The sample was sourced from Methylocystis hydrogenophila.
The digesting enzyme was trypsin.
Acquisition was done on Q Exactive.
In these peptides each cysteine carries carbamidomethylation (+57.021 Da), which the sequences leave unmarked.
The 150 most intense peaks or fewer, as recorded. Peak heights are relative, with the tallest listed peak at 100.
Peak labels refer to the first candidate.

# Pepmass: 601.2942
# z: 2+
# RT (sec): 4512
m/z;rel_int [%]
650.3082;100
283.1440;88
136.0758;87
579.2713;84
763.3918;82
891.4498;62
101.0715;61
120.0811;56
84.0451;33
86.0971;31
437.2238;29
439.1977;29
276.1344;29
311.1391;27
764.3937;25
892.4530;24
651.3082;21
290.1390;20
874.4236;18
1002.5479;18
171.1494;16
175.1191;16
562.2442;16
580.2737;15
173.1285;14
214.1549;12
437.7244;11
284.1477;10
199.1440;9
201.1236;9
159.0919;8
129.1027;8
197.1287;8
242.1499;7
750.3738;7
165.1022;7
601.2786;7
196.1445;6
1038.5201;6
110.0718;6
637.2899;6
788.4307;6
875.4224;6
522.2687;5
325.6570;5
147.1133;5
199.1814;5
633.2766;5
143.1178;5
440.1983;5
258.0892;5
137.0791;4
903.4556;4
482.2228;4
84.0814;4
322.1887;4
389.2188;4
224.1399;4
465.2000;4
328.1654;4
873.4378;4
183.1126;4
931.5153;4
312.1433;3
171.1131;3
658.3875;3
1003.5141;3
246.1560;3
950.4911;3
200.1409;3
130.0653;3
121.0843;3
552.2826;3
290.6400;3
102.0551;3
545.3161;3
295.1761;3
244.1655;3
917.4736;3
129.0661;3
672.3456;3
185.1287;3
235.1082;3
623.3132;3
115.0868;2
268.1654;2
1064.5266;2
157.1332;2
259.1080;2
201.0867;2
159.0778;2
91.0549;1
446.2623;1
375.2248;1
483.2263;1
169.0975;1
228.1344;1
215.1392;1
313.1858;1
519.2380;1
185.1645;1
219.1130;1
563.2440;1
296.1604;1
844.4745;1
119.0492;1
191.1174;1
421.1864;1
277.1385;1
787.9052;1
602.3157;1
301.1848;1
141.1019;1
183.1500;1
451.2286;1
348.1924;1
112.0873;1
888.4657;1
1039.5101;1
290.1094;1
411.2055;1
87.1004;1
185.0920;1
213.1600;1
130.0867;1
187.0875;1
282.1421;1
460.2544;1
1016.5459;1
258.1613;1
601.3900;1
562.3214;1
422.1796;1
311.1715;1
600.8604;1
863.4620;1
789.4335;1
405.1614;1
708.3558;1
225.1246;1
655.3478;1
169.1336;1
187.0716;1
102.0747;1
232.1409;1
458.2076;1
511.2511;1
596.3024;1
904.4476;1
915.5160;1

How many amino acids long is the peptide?
9 amino acid residues.

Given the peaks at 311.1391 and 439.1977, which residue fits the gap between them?
The residue matching the gap of 128.0586 is glutamine (Q), residue mass 128.0586.

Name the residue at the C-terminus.
Residue: arginine (R).

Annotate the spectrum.
84.0451 -> immonium Q-NH3, 86.0971 -> immonium L/I, 87.1004 -> immonium L/I 13C, 101.0715 -> immonium Q, 102.0747 -> immonium Q 13C, 112.0873 -> immonium R-NH3, 120.0811 -> immonium F, 121.0843 -> immonium F 13C, 136.0758 -> immonium Y, 137.0791 -> immonium Y 13C, 141.1019 -> internal AP-CO, 157.1332 -> internal IA-CO, 169.0975 -> internal AP, 175.1191 -> y1, 185.1287 -> internal IA, 214.1549 -> internal QI-CO, 242.1499 -> internal QI, 258.0892 -> internal PC, 276.1344 -> internal FQ, 277.1385 -> internal FQ 13C, 283.1440 -> a2, 284.1477 -> a2 13C, 290.1390 -> y4 2+, 290.6400 -> y4 2+ 13C, 311.1391 -> b2, 312.1433 -> b2 13C, 313.1858 -> internal QIA, 322.1887 -> y2, 325.6570 -> y5 2+, 389.2188 -> internal FQI, 405.1614 -> internal PCF, 411.2055 -> a3, 421.1864 -> b3-H2O, 439.1977 -> b3, 440.1983 -> b3 13C, 460.2544 -> internal FQIA, 482.2228 -> y3, 483.2263 -> y3 13C, 511.2511 -> y8-NH3 2+, 552.2826 -> b4, 562.2442 -> y4-NH3, 563.2440 -> y4-NH3 13C, 579.2713 -> y4, 580.2737 -> y4 13C, 623.3132 -> b5, 633.2766 -> y5-NH3, 650.3082 -> y5, 651.3082 -> y5 13C, 763.3918 -> y6, 764.3937 -> y6 13C, 874.4236 -> y7-NH3, 875.4224 -> y7-NH3 13C, 891.4498 -> y7, 892.4530 -> y7 13C, 1038.5201 -> y8

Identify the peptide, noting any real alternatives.
YFQIAPCFR
ID confidence: 99%
Also possible: none in contention
Likely co-fragmented peptide: KATPEQAQSIIDAFER [z=3] - 200.1409 -> b2, 301.1848 -> b3, 451.2286 -> y3, 522.2687 -> y4, 637.2899 -> y5, 750.3738 -> y6, 863.4620 -> y7, 950.4911 -> y8